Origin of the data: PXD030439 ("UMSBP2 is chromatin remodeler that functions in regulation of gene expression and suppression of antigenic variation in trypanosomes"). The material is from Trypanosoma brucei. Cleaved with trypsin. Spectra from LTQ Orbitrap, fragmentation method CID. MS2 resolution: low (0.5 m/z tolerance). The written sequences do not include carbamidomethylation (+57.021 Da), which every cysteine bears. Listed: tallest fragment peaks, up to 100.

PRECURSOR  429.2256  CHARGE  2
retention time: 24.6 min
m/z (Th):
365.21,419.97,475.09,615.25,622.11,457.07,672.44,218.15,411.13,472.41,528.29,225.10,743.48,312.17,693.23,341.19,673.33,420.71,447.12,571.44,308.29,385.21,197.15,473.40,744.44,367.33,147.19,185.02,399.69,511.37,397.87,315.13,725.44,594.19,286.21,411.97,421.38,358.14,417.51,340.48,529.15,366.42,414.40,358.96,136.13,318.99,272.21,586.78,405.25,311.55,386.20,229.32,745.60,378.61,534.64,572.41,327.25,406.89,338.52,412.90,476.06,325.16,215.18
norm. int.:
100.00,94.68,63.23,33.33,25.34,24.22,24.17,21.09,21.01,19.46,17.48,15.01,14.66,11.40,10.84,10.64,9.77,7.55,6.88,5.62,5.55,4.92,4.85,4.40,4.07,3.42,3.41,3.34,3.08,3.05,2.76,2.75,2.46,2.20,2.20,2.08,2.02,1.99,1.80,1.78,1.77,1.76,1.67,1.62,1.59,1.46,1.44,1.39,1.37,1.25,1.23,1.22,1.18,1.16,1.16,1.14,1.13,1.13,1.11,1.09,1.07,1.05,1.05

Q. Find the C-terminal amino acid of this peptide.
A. Lysine, written K.

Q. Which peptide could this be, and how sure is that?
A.
- EISYFAK (prob. 99%)

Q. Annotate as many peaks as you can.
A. 147.19 [y1+] | 218.15 [y2+] | 365.21 [y3+] | 528.29 [y4+] | 615.25 [y5+] | 308.29 [y5++] | 511.37 [y4-NH3+] | 225.10 [b2-H2O+] | 312.17 [b3-H2O+] | 475.09 [b4-H2O+] | 622.11 [b5-H2O+] | 693.23 [b6-H2O+] | 419.97 [p-H2O++] | 476.06 [b4-H2O+ isotope] | 529.15 [y4+ isotope]

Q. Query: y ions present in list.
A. y1, y2, y3, y4 and y5.

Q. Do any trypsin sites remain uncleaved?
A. No, none.